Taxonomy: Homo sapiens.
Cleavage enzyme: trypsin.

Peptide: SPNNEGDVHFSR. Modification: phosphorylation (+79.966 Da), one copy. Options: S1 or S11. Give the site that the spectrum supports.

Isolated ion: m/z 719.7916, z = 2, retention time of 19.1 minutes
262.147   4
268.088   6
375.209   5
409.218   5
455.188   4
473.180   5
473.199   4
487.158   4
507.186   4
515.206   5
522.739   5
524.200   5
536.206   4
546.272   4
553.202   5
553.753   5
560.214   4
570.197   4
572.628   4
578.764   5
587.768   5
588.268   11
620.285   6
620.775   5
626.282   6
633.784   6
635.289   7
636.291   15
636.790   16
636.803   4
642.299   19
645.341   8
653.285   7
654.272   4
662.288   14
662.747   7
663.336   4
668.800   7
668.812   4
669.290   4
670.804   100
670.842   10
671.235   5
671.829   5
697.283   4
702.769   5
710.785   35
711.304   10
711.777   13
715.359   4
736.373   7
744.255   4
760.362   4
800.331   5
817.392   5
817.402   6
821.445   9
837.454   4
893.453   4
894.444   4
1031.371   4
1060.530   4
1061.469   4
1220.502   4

Checked against y3 at 409.218, y11^2+ at 636.291 and y5 at 645.341: S1 fits, no fit for S11. Site = S1; peptide = S[+79.9663]PNNEGDVHFSR.

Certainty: very strong, 99%
Peaks accounted for:
262.147 → y2
409.218 → y3
455.188 → internal PNNE
524.200 → b5-H3PO4
546.272 → y4
578.764 → y10-H2O^2+
587.768 → y10^2+
636.291 → y11^2+
636.790 → y11^2+ iso1
645.341 → y5
670.804 → p-H3PO4^2+
710.785 → p-H2O^2+
760.362 → y6
817.392 → y7